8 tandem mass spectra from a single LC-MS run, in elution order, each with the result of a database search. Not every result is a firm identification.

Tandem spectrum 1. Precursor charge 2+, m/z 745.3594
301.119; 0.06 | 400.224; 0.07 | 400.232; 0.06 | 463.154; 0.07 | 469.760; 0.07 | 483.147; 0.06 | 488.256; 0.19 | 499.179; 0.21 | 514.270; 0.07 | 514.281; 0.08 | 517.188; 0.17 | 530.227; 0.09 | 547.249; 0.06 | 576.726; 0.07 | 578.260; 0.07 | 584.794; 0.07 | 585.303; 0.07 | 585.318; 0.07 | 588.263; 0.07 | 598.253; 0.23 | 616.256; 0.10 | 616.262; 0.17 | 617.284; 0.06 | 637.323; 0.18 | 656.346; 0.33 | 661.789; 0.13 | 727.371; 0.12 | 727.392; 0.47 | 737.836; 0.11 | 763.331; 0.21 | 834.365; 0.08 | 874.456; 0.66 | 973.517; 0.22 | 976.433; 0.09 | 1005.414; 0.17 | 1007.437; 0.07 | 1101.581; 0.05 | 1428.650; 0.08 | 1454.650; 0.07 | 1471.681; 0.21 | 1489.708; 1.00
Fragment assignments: p+ = 1489.71 | y8+ = 874.46 | y7+ = 727.39 | y6+ = 656.35 | b6-H2O+ = 598.25 | y9+ = 973.52 | b7+ = 763.33 | b5-H2O+ = 499.18 | y12++ = 637.32 | b5+ = 517.19 | b6+ = 616.26 | b10+ = 976.43 | b8+ = 834.37 | y4+ = 514.27 | y5+ = 585.30 | a6+ = 588.26 | y3+ = 400.23 | y10+ = 1101.58
Peptide call: SEN(deam)GQVFAAANPQR
Estimated probability: 0.95
Molecular formula: C62H96N20O23
Backbone bonds with an ion: 9 of 13
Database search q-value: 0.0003
Residues the ladder does not order: S1-E2, N3-G4, P12-R14

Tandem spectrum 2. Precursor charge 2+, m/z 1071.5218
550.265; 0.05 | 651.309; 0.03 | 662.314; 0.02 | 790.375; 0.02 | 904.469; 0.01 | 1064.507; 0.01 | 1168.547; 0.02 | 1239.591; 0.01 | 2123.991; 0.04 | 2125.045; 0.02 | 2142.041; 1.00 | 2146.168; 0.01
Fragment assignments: p+ = 2142.04 | y4+ = 550.27 | y5+ = 651.31 | b6+ = 662.31 | b7+ = 790.38 | y10+ = 1168.55 | y11+ = 1239.59
Peptide call: LN(deam)AQAYQLATTTDVTPYDR
Estimated probability: 0.70
Other candidates: LNAQ(deam)AYQLATTTDVTPYDR (prob. 0.15)
These differ only in where the modification sits.

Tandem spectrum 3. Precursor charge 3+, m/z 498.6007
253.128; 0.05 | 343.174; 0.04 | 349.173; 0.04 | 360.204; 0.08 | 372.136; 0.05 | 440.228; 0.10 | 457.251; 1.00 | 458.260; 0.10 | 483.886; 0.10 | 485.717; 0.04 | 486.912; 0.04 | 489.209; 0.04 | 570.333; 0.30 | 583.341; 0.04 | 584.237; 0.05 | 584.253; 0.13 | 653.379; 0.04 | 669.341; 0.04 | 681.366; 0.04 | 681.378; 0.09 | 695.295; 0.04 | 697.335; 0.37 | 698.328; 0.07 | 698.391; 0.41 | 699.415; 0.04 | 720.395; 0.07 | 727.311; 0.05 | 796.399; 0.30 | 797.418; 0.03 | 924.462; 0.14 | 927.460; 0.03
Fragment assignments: y4+ = 457.25 | y6+ = 698.39 | b8+ = 697.34 | b9+ = 796.40 | y5+ = 570.33 | b10+ = 924.46 | b7+ = 584.25 | y4-NH3+ = 440.23 | y3+ = 360.20 | y3-NH3+ = 343.17 | y6-NH3+ = 681.37 | y11++ = 583.34 | a8+ = 669.34
Peptide call: AGS(-h2o)MPTGLVQIPNAR
Estimated probability: 0.75
Other candidates: AGSMPT(-h2o)GLVQIPNAR (prob. 0.10)
These differ only in where the modification sits.
From protein: Virion protein (A0A6M4B7P5)
Position in protein: 171-185

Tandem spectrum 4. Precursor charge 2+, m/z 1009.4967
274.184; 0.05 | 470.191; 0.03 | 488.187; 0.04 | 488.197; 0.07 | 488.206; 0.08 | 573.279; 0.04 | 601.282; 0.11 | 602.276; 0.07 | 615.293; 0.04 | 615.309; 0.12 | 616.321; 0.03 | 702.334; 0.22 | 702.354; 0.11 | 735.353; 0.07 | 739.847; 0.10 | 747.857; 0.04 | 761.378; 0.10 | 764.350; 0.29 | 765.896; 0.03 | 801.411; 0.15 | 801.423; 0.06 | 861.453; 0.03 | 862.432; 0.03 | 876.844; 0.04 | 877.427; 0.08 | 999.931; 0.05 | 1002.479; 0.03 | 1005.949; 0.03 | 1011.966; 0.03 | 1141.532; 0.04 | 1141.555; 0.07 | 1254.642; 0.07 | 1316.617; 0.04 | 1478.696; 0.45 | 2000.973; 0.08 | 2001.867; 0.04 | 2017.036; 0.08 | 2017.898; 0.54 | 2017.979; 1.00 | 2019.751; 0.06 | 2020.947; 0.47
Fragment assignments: p+ = 2017.98 | b7+ = 764.35 | y6+ = 702.33 | y7+ = 801.41 | y5+ = 615.31 | b6+ = 601.28 | b8+ = 877.43 | y12+ = 1254.64 | b5+ = 488.20 | y11+ = 1141.56 | y2+ = 274.18 | b13+ = 1316.62 | b5-H2O+ = 470.19 | y14++ = 765.90
Peptide call: AATDEIYIN(-nh3)SGVVSPDEVR
Estimated probability: 0.35

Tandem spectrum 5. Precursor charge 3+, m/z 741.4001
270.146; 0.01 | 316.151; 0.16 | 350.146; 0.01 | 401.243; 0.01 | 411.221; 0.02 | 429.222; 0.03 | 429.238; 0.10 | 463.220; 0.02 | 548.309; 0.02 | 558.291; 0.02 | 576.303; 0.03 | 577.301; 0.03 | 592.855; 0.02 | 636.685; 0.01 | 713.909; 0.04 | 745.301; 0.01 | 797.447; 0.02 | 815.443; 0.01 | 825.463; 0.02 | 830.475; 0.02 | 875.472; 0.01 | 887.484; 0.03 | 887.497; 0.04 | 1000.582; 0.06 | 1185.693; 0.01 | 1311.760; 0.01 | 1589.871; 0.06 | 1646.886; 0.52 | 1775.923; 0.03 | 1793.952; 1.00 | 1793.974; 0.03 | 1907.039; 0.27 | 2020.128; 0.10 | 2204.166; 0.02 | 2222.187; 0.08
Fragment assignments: y15+ = 1793.95 | y14+ = 1646.89 | y16+ = 1907.04 | b3+ = 316.15 | y17+ = 2020.13 | b4+ = 429.24 | p+ = 2222.19 | y13+ = 1589.87 | y8+ = 1000.58 | y7+ = 887.50 | y12++ = 713.91 | b5+ = 576.30 | y10++ = 592.86 | y6+ = 830.48 | a5+ = 548.31 | b4-H2O+ = 411.22 | b5-H2O+ = 558.29 | a4+ = 401.24 | y14-NH3++ = 815.44
Peptide call: SDLLFGYNQAILGK(cam)QQEIK
Estimated probability: 0.60
Other candidates: SDLLFGYNQAILGKQQE(cam)IK (prob. 0.05); SDLLFGYNQAILGKQQEIK(cam) (prob. 0.05)
These differ only in where the modification sits.

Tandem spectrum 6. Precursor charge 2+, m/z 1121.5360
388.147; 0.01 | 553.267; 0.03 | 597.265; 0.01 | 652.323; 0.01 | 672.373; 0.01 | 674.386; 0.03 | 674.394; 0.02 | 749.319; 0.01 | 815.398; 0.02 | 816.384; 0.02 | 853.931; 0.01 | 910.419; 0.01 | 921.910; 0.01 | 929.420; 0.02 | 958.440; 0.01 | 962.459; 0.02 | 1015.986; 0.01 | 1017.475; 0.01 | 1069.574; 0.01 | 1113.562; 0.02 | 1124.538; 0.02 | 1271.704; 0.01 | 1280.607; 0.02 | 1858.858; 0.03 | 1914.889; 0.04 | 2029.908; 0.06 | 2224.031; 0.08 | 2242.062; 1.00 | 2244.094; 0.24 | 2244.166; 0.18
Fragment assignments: p+ = 2242.06 | y18+ = 2029.91 | y17+ = 1914.89 | y4+ = 553.27 | b8+ = 815.40 | y11+ = 1280.61 | y16++ = 929.42 | b9+ = 962.46 | y7+ = 910.42 | y5+ = 652.32
Peptide call: VIDGPFADFN(deam)GVVEEVNYEK
Estimated probability: 0.85
Molecular formula: C102H148N22O35
Backbone bonds with an ion: 8 of 19
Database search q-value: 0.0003
Residues the ladder does not order: V1-I2, P5-D8, N10-V13, N17-K20

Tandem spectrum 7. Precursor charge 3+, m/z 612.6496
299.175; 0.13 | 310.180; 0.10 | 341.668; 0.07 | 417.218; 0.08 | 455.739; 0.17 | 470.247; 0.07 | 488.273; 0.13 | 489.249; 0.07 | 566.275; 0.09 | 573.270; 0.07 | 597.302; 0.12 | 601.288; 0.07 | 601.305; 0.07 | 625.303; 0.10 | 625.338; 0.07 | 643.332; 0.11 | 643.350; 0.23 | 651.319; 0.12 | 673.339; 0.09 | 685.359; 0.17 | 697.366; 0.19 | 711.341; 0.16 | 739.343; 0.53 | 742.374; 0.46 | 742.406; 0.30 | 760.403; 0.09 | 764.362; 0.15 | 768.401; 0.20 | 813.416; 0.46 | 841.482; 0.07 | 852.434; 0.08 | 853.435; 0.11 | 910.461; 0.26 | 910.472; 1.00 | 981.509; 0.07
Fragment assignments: y8+ = 910.47 | b7+ = 739.34 | y7+ = 813.42 | y6+ = 742.37 | y8++ = 455.74 | y5+ = 685.36 | b3+ = 299.18 | a5+ = 597.30 | b8+ isotope = 853.44 | b5+ = 625.30 | y2+ = 310.18 | b8+ = 852.43 | y9+ = 981.51 | int(PAGLFD) = 601.31
Peptide call: AQVYYGGLAPAGLFDYK isolated at M+3
Estimated probability: 0.99
Molecular formula: C88H125N19O24
Backbone bonds with an ion: 9 of 16
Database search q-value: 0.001
Residues the ladder does not order: A1-V3, L13-D15, Y16-K17

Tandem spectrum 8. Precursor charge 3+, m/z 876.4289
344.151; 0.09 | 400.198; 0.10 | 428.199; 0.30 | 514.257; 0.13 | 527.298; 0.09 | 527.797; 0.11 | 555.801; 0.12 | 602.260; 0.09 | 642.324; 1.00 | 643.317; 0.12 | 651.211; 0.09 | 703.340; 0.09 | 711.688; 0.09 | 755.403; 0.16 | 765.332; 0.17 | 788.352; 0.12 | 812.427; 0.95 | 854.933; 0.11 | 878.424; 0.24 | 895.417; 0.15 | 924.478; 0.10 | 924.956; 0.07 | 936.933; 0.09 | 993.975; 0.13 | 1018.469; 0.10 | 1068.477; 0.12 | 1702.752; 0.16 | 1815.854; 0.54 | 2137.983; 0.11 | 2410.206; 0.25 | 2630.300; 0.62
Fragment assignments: y6+ = 642.32 | y8+ = 812.43 | b17+ = 1815.85 | b4+ = 428.20 | y23+ = 2410.21 | b7+ = 765.33 | y7+ = 755.40 | b16+ = 1702.75 | y11++ = 555.80 | b10+ = 1068.48 | y10++ isotope = 527.80 | y10++ = 527.30 | b6+ = 602.26
Peptide call: GC(cam)PISSYGVFQYSAGQLGLPGDPTR
Estimated probability: 0.90
Molecular formula: C116H175N31O37S
Backbone bonds with an ion: 11 of 24
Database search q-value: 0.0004
From protein: Virion protein (A0A6M4B745)
Position in protein: 18-42
Termini: one end was not made by the enzyme
Residues the ladder does not order: G1-C2, P3-I4, G8-F10, Q11-A14, P20-R25

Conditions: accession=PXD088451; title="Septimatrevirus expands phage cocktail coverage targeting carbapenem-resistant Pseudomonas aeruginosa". Digestion was done with trypsin. Data acquired on timsTOF HT.